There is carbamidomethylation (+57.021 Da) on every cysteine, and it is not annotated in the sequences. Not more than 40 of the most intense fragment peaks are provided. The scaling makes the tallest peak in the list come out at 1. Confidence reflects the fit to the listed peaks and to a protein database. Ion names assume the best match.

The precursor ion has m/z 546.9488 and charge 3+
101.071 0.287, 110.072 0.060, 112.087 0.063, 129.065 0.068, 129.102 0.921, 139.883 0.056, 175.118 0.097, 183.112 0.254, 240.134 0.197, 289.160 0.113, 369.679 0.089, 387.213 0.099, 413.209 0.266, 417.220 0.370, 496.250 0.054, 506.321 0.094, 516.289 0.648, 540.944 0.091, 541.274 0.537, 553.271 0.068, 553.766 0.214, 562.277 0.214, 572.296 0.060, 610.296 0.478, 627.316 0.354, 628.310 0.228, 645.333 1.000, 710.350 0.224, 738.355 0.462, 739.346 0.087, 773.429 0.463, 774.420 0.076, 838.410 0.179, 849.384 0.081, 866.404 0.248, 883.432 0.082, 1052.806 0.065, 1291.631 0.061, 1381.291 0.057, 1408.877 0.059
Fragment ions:
y1: 175.118
y2: 289.160
y3: 417.220
y4: 516.289
y5: 645.333
y6: 773.429
y6 2+: 387.213
y9 2+: 572.296
b4: 496.250
b5: 610.296
b6: 738.355
b6 2+: 369.679
b7: 866.404
b9 2+: 562.277
y5-H2O: 627.316
y5-NH3: 628.310
b7-NH3: 849.384
b9-H2O 2+: 553.271
b9-NH3 2+: 553.766
a2: 183.112
a7: 838.410
precursor-H2O 3+: 540.944
precursor-NH3 3+: 541.274
immonium Q: 101.071
immonium R-NH3: 112.087
Rank 1: (-17.03)-QVRENQQKEVQNR
Chance of being right: 0.99
Alternatives: none close
Theoretical neutral mass: 1637.8234 Da
Error: +0.7 ppm
Stretches of unproven order: Q1-E4

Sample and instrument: Derived from Homo sapiens. Protease for the digest: trypsin. Note that fragmentation was by HCD.